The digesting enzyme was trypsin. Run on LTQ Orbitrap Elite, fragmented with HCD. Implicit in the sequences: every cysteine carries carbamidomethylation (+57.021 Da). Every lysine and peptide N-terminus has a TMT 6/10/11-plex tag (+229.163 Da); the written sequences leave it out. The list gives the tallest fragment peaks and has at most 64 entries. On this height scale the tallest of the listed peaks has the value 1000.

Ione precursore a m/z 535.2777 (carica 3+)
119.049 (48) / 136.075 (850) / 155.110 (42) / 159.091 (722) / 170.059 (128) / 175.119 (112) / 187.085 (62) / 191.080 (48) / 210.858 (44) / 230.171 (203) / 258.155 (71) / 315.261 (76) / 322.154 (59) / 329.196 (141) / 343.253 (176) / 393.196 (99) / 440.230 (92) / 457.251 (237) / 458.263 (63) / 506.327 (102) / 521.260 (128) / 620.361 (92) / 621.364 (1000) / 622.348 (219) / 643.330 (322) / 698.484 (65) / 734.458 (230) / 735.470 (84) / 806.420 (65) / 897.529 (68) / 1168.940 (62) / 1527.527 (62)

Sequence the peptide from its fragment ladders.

The precursor sits at m/z 535.2777 with charge 3+, so the neutral mass is 1602.811 Da.

y series (read from the C-terminus; start 19.018, water plus a proton):
y1 175.119: +156.101 = R
y2 322.154: +147.035 = M(+15.99)
y3 393.196: +71.042 = A
y4 521.260: +128.064 = Q
End of the y ladder to MH+: 1082.56 = a gap of unknown composition

b series, N-terminal residue first, counted from a proton (1.007):
b1 343.253: +342.246 = L/I with the terminal +229.16
b2 506.327: +163.074 = Y
b3 621.364: +115.037 = D
b4 734.458: +113.094 = L/I
b5 897.529: +163.071 = Y

Given the precursor mass, the b ion at 897.529 and the y ion at 521.260 break bonds that are 186.04 apart: W

LYDLYWQAM(+15.99)R is the matched peptide, and its calculated mass is 1602.807 Da. The steps do not tell L from I, so the letters chosen there are not shown by the ladders.

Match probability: 0.99
Peaks accounted for:
Imm-Y 136.075
Imm-W 159.091
y1 175.119
tag ion 230.171
a1 315.261
y2 322.154
y3-CH4SO 329.196
b1 343.253
y3 393.196
b2 506.327
y4 521.260
b3 621.364
b4 734.458
b4 13C 735.470
b5 897.529